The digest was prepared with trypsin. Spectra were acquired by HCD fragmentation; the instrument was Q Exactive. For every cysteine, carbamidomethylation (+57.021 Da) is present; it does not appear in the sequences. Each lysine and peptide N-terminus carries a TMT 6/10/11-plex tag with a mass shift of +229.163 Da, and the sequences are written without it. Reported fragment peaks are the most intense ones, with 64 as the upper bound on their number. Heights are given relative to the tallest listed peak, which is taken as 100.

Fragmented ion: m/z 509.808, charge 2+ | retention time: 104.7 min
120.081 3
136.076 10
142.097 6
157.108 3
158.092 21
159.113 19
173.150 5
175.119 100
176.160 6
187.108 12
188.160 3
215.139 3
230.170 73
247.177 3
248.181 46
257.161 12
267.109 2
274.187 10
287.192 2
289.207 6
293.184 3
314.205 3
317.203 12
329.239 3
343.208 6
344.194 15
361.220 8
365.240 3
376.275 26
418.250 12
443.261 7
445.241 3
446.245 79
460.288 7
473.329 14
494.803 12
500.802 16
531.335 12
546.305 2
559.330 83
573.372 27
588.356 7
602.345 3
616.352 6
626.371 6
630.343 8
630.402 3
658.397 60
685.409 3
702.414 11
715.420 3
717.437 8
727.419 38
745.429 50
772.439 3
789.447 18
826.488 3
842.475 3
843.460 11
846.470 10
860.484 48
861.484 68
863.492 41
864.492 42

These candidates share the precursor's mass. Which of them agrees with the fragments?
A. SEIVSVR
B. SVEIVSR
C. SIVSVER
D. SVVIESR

Option A: SEIVSVR.

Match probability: 99%
Marked peaks:
175.119	y1
274.187	y2
361.220	y3
460.288	y4
573.372	y5
287.192	y5^2+
702.414	y6
317.203	b1
446.245	b2
559.330	b3
658.397	b4
745.429	b5
157.108	y1-H2O
158.092	y1-NH3
257.161	y2-NH3
343.208	y3-H2O
344.194	y3-NH3
443.261	y4-NH3
727.419	b5-H2O
826.488	b6-H2O
289.207	a1
418.250	a2
531.335	a3
630.402	a4
717.437	a5
500.802	p-H2O^2+
159.113	internal VS-CO
187.108	internal VS
230.170	tag ion